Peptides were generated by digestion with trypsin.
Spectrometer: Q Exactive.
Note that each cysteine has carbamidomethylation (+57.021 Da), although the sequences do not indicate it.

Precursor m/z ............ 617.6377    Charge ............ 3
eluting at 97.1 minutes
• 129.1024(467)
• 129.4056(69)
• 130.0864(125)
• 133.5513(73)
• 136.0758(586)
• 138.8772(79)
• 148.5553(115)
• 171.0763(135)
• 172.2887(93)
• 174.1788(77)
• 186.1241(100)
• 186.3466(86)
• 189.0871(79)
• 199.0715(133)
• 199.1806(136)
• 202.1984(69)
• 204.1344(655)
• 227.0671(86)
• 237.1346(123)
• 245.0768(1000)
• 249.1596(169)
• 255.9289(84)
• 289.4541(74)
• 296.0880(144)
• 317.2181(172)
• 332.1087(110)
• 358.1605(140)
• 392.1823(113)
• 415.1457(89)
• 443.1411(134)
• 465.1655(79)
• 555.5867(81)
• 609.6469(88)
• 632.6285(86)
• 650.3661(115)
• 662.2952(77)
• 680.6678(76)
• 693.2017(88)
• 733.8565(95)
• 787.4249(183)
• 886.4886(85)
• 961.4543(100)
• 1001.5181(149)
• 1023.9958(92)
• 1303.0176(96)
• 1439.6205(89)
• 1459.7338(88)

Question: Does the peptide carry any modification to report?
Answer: No.

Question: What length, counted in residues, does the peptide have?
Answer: 15 residues.

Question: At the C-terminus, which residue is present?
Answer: Lysine, K.

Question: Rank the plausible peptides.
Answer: ESDELLYDVHFWIGK (99%)

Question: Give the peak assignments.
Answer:
y2	204.1344
Y immonium	136.0758
y1-H2O	129.1024
y6	787.4249
y3	317.2181
y8	1001.5181
internal-DEL	358.1605
b4-H2O	443.1411
b2-H2O	199.0715
y1-NH3	130.0864
y5	650.3661
internal-LYD	392.1823
b3	332.1087
y2-H2O	186.1241
y7	886.4886
a2	189.0871

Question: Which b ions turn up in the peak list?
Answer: b3.

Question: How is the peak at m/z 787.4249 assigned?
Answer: The peak at m/z 787.4249 belongs to y6, i.e. the last 6 residues (HFWIGK), charge 1+.

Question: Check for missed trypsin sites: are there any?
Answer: There are none.